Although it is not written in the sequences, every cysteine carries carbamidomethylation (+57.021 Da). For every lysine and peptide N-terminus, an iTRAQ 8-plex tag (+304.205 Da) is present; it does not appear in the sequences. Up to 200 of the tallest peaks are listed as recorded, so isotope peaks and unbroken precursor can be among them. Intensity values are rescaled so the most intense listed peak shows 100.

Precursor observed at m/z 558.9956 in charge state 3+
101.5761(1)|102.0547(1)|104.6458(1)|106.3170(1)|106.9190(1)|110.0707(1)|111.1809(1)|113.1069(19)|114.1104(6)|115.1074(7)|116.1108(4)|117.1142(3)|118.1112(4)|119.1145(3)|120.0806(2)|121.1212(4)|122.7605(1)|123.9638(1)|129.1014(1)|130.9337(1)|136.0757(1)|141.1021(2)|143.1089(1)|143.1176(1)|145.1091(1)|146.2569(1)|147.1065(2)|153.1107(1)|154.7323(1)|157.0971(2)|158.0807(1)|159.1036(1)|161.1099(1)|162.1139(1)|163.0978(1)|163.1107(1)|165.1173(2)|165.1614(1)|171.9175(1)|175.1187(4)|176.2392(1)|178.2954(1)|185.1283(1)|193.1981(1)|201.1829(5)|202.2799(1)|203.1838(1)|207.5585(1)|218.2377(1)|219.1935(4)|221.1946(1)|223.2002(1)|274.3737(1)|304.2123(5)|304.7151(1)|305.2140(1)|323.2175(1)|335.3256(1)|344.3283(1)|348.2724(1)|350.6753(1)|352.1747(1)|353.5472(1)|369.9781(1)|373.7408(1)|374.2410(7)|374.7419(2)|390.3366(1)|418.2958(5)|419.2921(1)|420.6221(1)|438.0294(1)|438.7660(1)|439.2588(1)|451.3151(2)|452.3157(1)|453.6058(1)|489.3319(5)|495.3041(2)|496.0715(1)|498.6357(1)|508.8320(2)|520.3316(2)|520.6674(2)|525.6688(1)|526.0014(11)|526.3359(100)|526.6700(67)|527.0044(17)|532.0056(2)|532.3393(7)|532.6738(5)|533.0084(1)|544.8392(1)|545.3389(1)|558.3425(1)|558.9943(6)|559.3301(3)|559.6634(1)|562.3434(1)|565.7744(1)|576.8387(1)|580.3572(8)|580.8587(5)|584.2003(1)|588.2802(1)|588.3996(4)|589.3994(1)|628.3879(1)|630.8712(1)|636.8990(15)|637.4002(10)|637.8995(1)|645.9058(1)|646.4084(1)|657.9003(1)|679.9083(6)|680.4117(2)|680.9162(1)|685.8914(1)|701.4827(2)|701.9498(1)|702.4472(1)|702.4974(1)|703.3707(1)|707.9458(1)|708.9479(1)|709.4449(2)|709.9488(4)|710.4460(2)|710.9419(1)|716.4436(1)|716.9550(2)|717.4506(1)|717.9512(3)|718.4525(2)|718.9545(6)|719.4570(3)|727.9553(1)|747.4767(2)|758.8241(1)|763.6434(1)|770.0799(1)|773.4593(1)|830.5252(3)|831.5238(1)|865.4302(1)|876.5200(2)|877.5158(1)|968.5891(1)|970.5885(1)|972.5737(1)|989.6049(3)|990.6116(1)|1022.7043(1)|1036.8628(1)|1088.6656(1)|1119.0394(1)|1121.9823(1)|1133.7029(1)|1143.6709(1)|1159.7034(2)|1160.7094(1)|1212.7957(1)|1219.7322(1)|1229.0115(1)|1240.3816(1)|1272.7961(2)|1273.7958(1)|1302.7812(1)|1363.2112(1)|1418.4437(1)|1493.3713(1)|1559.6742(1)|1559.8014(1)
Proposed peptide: LAVLEAS[+79.9663]KR
Confidence in the match: very strong, 99%
Not ruled out: none close
Chemical formula: C57[13C]14H128N19[15N]2O22P
Error: -2.5 ppm
Intensity explained: 65%
Precursor neutral mass: 1673.965 Da
Ion assignments: 102.0547 imm. E, 113.1069 reporter, 114.1104 reporter, 115.1074 reporter, 116.1108 reporter, 117.1142 reporter, 118.1112 reporter, 119.1145 reporter, 121.1212 reporter, 175.1187 y1, 304.2123 y2^2, 304.7151 y2^2 iso1, 305.2140 cleaved tag, 374.2410 y4-H3PO4^2, 374.7419 y4-H3PO4^2 iso1, 418.2958 b1, 419.2921 b1 iso1, 438.7660 y5-H3PO4^2, 489.3319 b2, 495.3041 y6-H3PO4^2, 526.3359 p-H3PO4^3, 526.6700 p-H3PO4^3 iso1, 527.0044 p-H3PO4^3 iso2, 544.8392 y7-H3PO4^2, 545.3389 y7-H3PO4^2 iso1, 558.9943 p^3, 559.3301 p^3 iso1, 559.6634 p^3 iso2, 580.3572 y8-H3PO4^2, 580.8587 y8-H3PO4^2 iso1, 588.3996 b3, 589.3994 y2-H2O, 701.4827 b4, 701.9498 b8-H3PO4^2, 702.4472 b8-H3PO4^2 iso1, 702.4974 b4 iso1, 747.4767 y4-H3PO4, 830.5252 b5, 831.5238 b5 iso1, 876.5200 y5-H3PO4, 877.5158 y5-H3PO4 iso1, 970.5885 b7-H3PO4, 989.6049 y6-H3PO4, 990.6116 y6-H3PO4 iso1, 1088.6656 y7-H3PO4, 1159.7034 y8-H3PO4, 1160.7094 y8-H3PO4 iso1

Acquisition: Taxonomy: Phaeodactylum tricornutum. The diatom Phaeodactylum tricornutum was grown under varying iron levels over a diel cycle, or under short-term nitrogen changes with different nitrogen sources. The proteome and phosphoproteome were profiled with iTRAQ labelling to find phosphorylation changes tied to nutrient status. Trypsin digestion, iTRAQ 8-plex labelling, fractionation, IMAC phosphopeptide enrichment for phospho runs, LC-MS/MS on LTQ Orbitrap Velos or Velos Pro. Sample conditions: material: cells; fraction: fraction 1. MS/MS acquired on LTQ Orbitrap Velos.